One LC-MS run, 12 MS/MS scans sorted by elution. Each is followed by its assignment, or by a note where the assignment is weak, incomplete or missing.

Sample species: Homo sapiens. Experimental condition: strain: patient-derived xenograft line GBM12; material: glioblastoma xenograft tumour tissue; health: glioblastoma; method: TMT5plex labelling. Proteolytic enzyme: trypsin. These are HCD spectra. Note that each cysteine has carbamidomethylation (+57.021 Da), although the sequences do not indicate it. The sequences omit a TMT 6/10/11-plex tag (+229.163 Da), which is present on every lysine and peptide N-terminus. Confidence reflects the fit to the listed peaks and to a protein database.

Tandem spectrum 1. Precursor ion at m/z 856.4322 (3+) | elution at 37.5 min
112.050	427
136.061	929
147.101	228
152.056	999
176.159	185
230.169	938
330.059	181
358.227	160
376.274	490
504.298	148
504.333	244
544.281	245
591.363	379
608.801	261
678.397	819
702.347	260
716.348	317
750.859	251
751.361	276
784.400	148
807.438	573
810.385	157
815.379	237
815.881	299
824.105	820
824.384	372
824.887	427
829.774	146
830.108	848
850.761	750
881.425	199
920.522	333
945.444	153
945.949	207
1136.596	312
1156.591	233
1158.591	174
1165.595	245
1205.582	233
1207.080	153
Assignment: QKY(ph)EESQSELESSQK (prob. 99%)
Calculated monoisotopic mass: 2566.2772 Da; Order taken from the database: K2-E4, S6-Q7, S8-E9
Peak labels:
230.169 cleaved tag
358.227 b1
376.274 y1
504.333 y2
544.281 b4(2+)
591.363 y3
608.801 b5(2+)
678.397 y4
716.348 b7(2+)
750.859 b8-H2O(2+)
751.361 b8-H2O(2+)+i
807.438 y5
815.379 b9-H2O(2+)
815.881 b9-H2O(2+)+i
824.384 b9(2+)
824.887 b9(2+)+i
850.761 p-NH3(3+)
920.522 y6
945.444 b11(2+)
945.949 b11(2+)+i
1136.596 y8

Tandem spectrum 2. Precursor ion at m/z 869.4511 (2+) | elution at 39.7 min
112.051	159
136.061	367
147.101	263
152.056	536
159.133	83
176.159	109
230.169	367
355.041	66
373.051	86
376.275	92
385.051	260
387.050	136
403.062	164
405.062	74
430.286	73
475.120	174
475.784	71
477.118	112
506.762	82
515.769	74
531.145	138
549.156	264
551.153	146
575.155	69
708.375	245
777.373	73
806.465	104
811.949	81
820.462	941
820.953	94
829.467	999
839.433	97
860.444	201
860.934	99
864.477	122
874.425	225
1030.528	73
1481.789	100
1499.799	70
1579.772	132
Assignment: SLYDRPASY(ph)K (prob. 99%)
Calculated monoisotopic mass: 1736.8904 Da; Species: Homo sapiens; Order taken from the database: S1-L2, Y3-D4, A7-Y9
Peak labels:
230.169 cleaved tag
376.275 y1
430.286 b2
506.762 y6-H2O(2+)
515.769 y6(2+)
708.375 b4
777.373 y4
820.462 p-H3PO4(2+)
860.444 p-H2O(2+)
860.934 p-NH3(2+)
864.477 b5
874.425 y5
1030.528 y6

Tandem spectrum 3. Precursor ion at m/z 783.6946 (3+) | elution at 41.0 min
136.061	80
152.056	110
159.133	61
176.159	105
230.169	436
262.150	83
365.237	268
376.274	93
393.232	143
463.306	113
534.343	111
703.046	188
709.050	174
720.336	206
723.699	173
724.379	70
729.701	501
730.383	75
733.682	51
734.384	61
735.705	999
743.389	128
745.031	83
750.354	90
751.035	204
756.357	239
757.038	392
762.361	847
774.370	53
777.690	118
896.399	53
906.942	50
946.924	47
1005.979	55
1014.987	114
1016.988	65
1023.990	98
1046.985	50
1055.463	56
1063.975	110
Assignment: YM(ox)EDSTY(ph)Y(ph)KASK (prob. 30%); alternatively YM(ox)EDS(ph)TY(ph)YKASK (prob. 15%); alternatively YM(ox)EDS(ph)TYY(ph)KASK (prob. 15%); alternatively YM(ox)EDST(ph)Y(ph)YKASK (prob. 10%)
Peak labels (first sequence):
230.169 cleaved tag
365.237 a1
376.274 y1
393.232 b1
463.306 y2
534.343 y3
720.336 b4-CH4SO
751.035 p-H3PO4(3+)
762.361 p-CH4SO(3+)
774.370 y8-H2O(2+)
777.690 p-H2O(3+)
896.399 y10-H2O(2+)

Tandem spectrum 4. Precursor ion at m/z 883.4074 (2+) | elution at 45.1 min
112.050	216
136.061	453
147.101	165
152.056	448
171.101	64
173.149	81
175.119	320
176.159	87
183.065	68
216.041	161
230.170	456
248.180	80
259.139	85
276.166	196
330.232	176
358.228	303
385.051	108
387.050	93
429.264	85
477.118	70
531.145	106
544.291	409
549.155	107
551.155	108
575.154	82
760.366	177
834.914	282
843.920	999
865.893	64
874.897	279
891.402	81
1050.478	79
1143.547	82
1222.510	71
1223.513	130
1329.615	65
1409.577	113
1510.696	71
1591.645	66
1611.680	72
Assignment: QADSEMTGY(ph)VVTR (prob. 98%)
Calculated monoisotopic mass: 1764.7957 Da; Species: Homo sapiens; Order taken from the database: S4-E5, T7-V11
Peak labels:
175.119 y1
216.041 imm. Y(ph)
230.170 cleaved tag
259.139 y2-NH3
276.166 y2
330.232 a1
358.228 b1
429.264 b2
544.291 b3
760.366 b5
874.897 p-NH3(2+)
891.402 b6
1222.510 y10

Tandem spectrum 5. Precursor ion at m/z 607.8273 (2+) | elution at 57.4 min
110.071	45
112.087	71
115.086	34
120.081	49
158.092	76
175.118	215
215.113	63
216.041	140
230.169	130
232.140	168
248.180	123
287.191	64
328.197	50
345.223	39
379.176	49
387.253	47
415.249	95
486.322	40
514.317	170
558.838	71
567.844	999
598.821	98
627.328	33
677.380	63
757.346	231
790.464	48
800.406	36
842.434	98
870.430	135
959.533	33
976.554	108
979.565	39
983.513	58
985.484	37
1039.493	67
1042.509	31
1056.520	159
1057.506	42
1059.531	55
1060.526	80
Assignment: GQVY(ph)ILGR (prob. 99%)
Calculated monoisotopic mass: 1213.6423 Da; Species: Homo sapiens; Order taken from the database: none
Peak labels:
112.087 imm. R-NH3
158.092 y1-NH3
175.118 y1
215.113 y2-NH3
216.041 imm. Y(ph)
230.169 cleaved tag
232.140 y2
287.191 b1
328.197 y3-NH3
345.223 y3
387.253 a2
415.249 b2
486.322 a3
514.317 b3
558.838 p-H3PO4(2+)
598.821 p-H2O(2+)
757.346 b4
800.406 y6
842.434 a5
870.430 b5
983.513 b6

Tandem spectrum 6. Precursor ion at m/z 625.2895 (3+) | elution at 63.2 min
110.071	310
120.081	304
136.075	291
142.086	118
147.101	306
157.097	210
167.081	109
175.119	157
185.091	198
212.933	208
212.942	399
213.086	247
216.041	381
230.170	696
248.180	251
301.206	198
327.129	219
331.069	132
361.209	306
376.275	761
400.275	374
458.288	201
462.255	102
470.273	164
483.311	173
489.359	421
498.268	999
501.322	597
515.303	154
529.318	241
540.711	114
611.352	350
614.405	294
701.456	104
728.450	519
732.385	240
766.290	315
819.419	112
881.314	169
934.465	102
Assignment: MHLPSPTDSNFY(ph)R (prob. 99%)
Calculated monoisotopic mass: 1872.8433 Da; Species: Homo sapiens; Order taken from the database: P4-T7, S9-Y12
Peak labels:
110.071 imm. H
120.081 imm. F
136.075 imm. Y
175.119 y1
216.041 imm. Y(ph)
230.170 cleaved tag
361.209 b1
470.273 a2
498.268 b2
611.352 b3
766.290 y5
881.314 y6

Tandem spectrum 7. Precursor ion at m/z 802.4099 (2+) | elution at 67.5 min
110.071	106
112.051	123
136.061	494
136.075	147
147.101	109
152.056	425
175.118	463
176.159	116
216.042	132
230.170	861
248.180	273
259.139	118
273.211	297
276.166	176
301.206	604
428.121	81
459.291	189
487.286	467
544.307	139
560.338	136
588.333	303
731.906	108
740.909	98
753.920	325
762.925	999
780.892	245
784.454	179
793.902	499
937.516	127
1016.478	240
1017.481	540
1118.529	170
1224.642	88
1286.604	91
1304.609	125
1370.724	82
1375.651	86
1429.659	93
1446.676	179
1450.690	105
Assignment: AWTPVTY(ph)TVTR (prob. 95%)
Calculated monoisotopic mass: 1602.8010 Da; Species: Homo sapiens; Order taken from the database: P4-V5, T6-V9
Peak labels:
136.075 imm. Y
175.118 y1
216.042 imm. Y(ph)
230.170 cleaved tag
259.139 y2-NH3
273.211 a1
276.166 y2
301.206 b1
459.291 a2
487.286 b2
560.338 a3
588.333 b3
784.454 b5
1016.478 y8

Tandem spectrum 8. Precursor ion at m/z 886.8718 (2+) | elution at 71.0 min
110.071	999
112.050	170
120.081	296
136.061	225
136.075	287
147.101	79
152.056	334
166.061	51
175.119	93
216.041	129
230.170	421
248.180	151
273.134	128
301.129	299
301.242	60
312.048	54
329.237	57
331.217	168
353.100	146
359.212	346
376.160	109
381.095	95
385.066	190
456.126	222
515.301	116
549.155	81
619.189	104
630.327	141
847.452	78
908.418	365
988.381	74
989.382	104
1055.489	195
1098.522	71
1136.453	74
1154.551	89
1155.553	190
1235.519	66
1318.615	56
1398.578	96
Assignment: EPSSYDFVY(ph)HYG (prob. 50%); alternatively EPSSYDFVYHY(ph)G (prob. 45%)
Species: Homo sapiens
Peak labels (first sequence):
110.071 imm. H
120.081 imm. F
136.075 imm. Y
216.041 imm. Y(ph)
230.170 cleaved tag
273.134 HY-CO internal
301.129 HY internal
331.217 a1
353.100 Y(ph)H-CO internal
359.212 b1
376.160 y3
381.095 Y(ph)H internal
515.301 a3
619.189 y4
630.327 b4
908.418 b6
1055.489 b7
1154.551 b8

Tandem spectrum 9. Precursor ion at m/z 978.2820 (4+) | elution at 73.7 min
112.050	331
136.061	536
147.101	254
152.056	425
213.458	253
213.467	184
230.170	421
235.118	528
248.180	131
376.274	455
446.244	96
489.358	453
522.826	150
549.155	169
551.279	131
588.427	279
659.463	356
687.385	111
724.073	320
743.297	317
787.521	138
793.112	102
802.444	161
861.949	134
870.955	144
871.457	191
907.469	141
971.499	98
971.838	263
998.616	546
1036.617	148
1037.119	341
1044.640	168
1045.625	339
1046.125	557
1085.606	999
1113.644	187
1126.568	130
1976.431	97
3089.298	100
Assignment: SEQLKPLKTY(ph)VDPHTYEDPNQAVLK (prob. 50%); alternatively SEQLKPLKT(ph)YVDPHTYEDPNQAVLK (prob. 35%)
Species: Homo sapiens
Peak labels (first sequence):
230.170 cleaved tag
235.118 PH internal
376.274 y1
446.244 b2
489.358 y2
522.826 b5(2+)
588.427 y3
659.463 y4
687.385 b4
724.073 b12(3+)
743.297 PHTYED internal
787.521 y5
861.949 y13-H2O(2+)
870.955 y13(2+)
871.457 y13(2+)+i
971.499 b18(3+)
971.838 b18(3+)+i
998.616 y7
1044.640 b5
1085.606 b12(2+)
1113.644 y8

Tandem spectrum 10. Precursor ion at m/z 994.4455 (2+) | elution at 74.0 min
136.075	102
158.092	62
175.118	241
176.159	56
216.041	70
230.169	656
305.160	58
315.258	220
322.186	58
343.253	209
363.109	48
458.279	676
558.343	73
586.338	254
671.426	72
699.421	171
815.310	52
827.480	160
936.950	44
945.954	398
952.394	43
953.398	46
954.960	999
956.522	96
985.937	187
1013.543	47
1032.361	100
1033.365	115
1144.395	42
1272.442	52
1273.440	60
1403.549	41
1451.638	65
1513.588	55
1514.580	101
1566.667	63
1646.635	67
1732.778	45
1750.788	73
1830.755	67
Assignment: IDQLQEGCSY(ph)YFR (prob. 55%); alternatively IDQLQEGCSYY(ph)FR (prob. 40%)
Species: Homo sapiens
Peak labels (first sequence):
136.075 imm. Y
158.092 y1-NH3
175.118 y1
216.041 imm. Y(ph)
230.169 cleaved tag
305.160 y2-NH3
315.258 a1
322.186 y2
343.253 b1
458.279 b2
558.343 a3
586.338 b3
671.426 a4
699.421 b4
815.310 y5
827.480 b5
956.522 b6
985.937 p-NH3(2+)
1013.543 b7
1032.361 y7
1033.365 y7+i
1272.442 y9-NH3
1273.440 y9-NH3+i
1513.588 y11-NH3

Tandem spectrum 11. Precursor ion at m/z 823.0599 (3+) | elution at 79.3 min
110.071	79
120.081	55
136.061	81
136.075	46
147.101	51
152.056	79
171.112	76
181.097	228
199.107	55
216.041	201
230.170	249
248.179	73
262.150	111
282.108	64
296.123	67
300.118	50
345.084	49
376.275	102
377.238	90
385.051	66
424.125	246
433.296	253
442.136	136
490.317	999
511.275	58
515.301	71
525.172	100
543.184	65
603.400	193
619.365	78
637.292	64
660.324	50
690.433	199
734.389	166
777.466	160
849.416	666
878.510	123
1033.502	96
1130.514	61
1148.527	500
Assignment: FLEDDPSDPTY(ph)TSSLGGK (prob. 90%); alternatively FLEDDPSDPT(ph)YTSSLGGK (prob. 10%)
Calculated monoisotopic mass: 2466.1609 Da; Species: Homo sapiens; Order taken from the database: P6-S7, P9-Y11, L15-G16
Peak labels (first sequence):
120.081 imm. F
136.075 imm. Y
171.112 LG internal
181.097 PT-H2O internal
199.107 PT internal
216.041 imm. Y(ph)
230.170 cleaved tag
282.108 DPS-H2O internal
300.118 DPS internal
345.084 TY(ph) internal
376.275 y1
377.238 b1
424.125 PTY(ph)-H2O internal
433.296 y2
442.136 PTY(ph) internal
490.317 b2
543.184 PTY(ph)T internal
603.400 y4
619.365 b3
660.324 y10(2+)
690.433 y5
734.389 b4
777.466 y6
849.416 b5
878.510 y7
1033.502 b7
1130.514 b8-H2O
1148.527 b8

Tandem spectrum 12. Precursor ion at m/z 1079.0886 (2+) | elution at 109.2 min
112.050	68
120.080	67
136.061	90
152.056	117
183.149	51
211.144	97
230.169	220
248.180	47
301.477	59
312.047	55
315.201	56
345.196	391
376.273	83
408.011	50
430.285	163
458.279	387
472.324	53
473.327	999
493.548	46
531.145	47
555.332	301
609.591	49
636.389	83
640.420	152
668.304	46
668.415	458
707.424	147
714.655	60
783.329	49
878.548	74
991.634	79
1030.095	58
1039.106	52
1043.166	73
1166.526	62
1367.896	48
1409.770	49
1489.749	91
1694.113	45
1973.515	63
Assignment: DLPIPLITY(ph)DAYPK (prob. 95%)
Calculated monoisotopic mass: 2156.1576 Da; Species: Homo sapiens; Order taken from the database: P5-L6, T8-D10
Peak labels:
183.149 LP-CO internal
211.144 LP internal
230.169 cleaved tag
345.196 b1
376.273 y1
430.285 a2
458.279 b2
473.327 y2
531.145 TY(ph)DA internal
555.332 b3
636.389 y3
640.420 a4
668.304 PLITY(ph) internal
668.415 b4
707.424 y4
783.329 PLITY(ph)D internal
878.548 b6
991.634 b7
1030.095 p-H3PO4(2+)
1166.526 y7
1489.749 y10